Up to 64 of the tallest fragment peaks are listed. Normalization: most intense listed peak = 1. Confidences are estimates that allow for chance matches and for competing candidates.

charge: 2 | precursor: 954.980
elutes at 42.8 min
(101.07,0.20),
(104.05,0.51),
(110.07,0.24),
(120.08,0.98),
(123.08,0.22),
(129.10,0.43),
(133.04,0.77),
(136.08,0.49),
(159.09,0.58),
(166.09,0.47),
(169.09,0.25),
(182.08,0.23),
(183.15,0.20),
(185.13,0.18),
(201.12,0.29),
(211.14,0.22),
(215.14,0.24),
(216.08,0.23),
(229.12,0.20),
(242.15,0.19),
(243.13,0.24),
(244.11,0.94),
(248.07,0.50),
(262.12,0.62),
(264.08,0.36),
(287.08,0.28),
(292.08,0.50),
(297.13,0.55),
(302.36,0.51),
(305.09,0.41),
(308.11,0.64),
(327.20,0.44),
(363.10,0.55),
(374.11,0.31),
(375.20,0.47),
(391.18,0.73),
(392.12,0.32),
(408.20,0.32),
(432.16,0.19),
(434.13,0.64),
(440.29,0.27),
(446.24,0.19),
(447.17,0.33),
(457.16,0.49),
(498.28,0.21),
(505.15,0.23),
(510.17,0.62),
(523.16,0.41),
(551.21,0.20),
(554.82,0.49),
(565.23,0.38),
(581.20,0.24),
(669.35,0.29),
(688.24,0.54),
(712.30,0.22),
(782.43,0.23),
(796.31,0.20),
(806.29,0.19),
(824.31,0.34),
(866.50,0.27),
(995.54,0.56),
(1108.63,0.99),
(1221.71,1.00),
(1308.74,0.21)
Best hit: LPTKPTEVELISGSC(cam)MF (prob. 99%)
PTMs: carbamidomethylation on C15
Chemical formula: C84H137N19O27S2
Explained intensity: 41%
Cleavages seen: 10 of 16
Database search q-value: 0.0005
Specificity: one end was not made by the enzyme
Order not fixed by the main ion series: L1-P2, T3-K4, P5-V8, G13-S14
Peak annotations: 104.05 -> imm M, 120.08 -> imm F, 133.04 -> imm C(cam), 166.09 -> y(1), 183.15 -> a(2), 211.14 -> b(2), 287.08 -> int(GSC(cam)-H2O), 297.13 -> y(2), 305.09 -> int(GSC(cam)), 327.20 -> int(PTK), 392.12 -> int(SGSC(cam)), 440.29 -> b(4), 457.16 -> y(3), 498.28 -> b(9)++, 554.82 -> b(10)++, 669.35 -> int(PTEVEL), 688.24 -> y(6), 866.50 -> b(8), 995.54 -> b(9), 1108.63 -> b(10), 1221.71 -> b(11), 1308.74 -> b(12)

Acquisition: Organism: Legionella pneumophila. For digestion, trypsin was used. The instrument in this experiment was Q Exactive; ions were fragmented by HCD.